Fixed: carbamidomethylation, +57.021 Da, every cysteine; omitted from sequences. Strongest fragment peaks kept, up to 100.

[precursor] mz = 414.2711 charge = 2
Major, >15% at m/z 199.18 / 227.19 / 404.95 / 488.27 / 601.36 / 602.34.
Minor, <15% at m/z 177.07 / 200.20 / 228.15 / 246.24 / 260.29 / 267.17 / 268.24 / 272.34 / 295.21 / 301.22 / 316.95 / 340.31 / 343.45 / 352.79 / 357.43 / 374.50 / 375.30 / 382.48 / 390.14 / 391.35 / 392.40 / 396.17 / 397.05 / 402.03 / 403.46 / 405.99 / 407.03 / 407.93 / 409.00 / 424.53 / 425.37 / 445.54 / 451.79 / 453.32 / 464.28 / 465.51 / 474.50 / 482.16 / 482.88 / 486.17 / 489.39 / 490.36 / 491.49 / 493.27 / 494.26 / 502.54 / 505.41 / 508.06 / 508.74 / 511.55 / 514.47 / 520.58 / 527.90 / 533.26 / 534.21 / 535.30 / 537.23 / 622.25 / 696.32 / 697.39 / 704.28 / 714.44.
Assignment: LLIINNK
Confidence in the match: 70%
Could also be: LLLLNNK [10%]
Peak annotations, taking the likeliest candidate: a2 = 199.18, b2 = 227.19, y5(2+) = 301.22, b3 = 340.31, y3 = 375.30, b4 = 453.32, y4 = 488.27, y4 iso1 = 489.39, y5 = 601.36, y5 iso1 = 602.34, y6 = 714.44

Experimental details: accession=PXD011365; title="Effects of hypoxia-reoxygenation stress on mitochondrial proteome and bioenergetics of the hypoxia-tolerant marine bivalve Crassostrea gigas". Biological source: Magallana gigas. Experimental condition: material: gill mitochondria; extract: phosphoprotein-enriched mitochondrial proteins. Proteolysis was carried out with trypsin. Low-resolution MS/MS; allow 0.5 m/z on fragment masses.